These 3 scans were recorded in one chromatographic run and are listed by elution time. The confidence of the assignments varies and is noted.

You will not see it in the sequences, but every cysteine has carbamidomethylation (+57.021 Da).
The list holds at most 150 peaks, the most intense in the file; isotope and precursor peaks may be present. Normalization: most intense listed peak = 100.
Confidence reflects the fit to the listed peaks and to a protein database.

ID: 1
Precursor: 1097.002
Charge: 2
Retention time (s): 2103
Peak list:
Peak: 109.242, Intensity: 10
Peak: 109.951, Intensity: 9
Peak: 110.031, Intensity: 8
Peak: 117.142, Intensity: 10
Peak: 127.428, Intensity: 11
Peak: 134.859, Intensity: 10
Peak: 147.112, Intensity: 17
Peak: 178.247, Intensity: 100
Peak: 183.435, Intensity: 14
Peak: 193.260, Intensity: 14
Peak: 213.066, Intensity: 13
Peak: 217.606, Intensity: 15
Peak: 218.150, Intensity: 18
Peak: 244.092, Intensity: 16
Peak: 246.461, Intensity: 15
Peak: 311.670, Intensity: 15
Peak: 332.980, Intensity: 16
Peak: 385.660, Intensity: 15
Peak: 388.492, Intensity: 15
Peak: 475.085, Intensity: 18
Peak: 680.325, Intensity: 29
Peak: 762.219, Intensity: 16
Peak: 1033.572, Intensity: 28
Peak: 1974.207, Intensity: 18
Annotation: nothing assigned
Matches: none found

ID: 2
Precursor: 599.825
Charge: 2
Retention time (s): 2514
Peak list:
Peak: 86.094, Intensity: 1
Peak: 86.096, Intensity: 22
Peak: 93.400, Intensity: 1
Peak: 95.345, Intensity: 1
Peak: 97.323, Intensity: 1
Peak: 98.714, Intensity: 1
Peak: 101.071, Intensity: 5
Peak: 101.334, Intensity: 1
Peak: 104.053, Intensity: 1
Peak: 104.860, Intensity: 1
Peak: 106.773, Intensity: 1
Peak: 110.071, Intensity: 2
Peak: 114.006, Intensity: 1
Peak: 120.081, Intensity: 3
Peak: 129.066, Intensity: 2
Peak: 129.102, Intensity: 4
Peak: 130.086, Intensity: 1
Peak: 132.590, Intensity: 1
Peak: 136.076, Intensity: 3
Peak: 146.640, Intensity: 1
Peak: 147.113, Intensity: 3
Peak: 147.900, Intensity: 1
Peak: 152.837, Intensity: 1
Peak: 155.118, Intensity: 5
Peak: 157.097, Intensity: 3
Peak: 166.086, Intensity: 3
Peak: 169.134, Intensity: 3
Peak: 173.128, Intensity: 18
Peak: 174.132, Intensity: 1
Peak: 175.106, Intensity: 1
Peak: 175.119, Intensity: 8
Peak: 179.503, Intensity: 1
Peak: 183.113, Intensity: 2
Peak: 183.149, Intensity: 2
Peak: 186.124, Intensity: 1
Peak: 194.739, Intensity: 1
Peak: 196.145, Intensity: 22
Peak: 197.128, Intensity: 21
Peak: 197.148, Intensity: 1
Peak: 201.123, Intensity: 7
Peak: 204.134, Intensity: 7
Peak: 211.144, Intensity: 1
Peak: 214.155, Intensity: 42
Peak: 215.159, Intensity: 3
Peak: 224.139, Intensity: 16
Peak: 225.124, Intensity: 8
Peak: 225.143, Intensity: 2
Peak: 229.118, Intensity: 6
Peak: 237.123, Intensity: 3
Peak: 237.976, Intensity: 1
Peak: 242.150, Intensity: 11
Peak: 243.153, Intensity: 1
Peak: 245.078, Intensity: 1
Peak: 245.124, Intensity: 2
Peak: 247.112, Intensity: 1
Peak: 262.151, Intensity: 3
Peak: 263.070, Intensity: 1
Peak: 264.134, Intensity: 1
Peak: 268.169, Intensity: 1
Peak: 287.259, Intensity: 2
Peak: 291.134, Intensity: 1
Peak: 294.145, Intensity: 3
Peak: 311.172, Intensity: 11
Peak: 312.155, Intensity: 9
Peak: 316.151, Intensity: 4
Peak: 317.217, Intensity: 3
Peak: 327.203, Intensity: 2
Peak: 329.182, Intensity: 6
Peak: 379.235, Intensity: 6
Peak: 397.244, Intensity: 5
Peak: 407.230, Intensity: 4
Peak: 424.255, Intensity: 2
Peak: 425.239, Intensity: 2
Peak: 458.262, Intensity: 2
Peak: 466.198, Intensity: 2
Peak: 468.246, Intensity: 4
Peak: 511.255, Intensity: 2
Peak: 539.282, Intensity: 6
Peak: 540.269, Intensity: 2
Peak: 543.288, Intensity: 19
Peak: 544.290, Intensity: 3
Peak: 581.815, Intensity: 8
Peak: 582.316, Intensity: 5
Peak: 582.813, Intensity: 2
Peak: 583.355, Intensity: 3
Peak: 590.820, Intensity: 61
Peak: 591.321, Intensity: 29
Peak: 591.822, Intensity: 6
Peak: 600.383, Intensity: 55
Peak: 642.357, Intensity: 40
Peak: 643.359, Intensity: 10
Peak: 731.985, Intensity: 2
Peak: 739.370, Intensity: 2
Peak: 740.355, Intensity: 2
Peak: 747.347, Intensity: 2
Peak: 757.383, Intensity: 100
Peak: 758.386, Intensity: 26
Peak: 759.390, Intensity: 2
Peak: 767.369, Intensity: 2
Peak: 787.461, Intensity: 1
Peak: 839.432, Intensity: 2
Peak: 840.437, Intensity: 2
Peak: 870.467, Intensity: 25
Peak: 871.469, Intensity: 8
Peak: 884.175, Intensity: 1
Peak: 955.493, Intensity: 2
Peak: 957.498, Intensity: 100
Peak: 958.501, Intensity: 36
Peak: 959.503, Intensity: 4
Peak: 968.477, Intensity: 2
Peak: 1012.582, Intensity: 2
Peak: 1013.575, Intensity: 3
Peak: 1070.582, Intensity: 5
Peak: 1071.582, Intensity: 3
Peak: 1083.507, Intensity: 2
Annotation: nothing assigned
Matches: not identified

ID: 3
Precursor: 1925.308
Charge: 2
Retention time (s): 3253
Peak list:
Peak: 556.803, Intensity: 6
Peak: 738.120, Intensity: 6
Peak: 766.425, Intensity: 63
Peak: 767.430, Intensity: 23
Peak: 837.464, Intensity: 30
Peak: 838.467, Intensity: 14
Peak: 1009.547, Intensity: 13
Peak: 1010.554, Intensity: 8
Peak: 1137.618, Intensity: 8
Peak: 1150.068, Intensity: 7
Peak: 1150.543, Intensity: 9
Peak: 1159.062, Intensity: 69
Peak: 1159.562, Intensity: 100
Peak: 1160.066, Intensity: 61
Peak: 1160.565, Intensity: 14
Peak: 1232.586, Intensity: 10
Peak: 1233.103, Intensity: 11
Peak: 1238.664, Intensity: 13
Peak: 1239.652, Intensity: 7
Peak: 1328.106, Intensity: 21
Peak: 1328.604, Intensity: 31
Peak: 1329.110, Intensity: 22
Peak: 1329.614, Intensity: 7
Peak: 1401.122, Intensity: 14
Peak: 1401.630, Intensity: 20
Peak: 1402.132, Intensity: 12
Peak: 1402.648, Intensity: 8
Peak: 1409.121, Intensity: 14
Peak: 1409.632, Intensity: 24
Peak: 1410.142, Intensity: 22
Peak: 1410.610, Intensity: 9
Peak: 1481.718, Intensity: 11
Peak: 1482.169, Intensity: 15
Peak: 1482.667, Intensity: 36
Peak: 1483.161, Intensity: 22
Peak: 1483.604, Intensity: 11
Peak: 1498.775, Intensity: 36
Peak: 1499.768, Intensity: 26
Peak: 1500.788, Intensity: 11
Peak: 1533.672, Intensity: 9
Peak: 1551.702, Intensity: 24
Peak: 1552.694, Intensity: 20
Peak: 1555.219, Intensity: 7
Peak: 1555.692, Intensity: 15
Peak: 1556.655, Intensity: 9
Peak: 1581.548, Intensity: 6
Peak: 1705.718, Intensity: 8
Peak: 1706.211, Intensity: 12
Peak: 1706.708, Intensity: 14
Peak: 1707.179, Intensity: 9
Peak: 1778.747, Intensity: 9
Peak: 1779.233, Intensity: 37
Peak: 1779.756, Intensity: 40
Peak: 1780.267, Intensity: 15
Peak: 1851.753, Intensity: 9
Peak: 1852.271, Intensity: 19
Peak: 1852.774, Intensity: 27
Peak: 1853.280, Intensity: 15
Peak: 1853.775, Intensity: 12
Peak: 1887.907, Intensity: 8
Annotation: nothing assigned
Matches: unidentified

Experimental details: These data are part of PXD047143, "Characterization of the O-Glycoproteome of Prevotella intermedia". The sample material stems from Prevotella intermedia ATCC 25611 = DSM 20706. For digestion, trypsin was used. Mass spectrometer used: Orbitrap Fusion Lumos.